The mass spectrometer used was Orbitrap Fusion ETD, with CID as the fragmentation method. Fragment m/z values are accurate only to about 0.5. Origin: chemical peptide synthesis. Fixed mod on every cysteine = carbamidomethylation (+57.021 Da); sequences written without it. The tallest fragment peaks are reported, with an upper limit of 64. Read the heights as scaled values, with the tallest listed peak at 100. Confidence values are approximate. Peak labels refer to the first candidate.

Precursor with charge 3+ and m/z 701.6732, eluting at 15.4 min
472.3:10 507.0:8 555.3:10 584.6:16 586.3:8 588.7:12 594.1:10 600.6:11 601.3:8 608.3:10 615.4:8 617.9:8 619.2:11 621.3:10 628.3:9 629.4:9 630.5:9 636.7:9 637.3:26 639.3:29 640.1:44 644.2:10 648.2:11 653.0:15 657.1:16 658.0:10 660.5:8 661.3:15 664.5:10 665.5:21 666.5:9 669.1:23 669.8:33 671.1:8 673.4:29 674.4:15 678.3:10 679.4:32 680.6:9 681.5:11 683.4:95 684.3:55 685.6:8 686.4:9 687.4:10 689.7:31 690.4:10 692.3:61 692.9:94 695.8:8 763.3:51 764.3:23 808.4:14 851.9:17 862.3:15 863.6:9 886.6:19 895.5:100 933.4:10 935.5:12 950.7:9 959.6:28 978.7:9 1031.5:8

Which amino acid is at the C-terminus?
Lysine (K)

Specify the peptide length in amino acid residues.
Residue count: 19.

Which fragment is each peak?
472.3 [y(4)] | 1031.5 [y(9)] | 669.8 [y(12) 2+ +GLH] | 808.4 [y(14) 2+ +YN] | 851.9 [y(15) 2+ +S] | 895.5 [y(16) 2+ +S] | 959.6 [y(17) 2+ +K] | 640.1 [y(17) 3+] | 935.5 [b(9) or b(17) 2+] | 695.8 [precursor-H2O 3+]

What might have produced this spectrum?
GQKSSYNGLHQCLSATHSK
P(correct): 0.99
Other candidates: none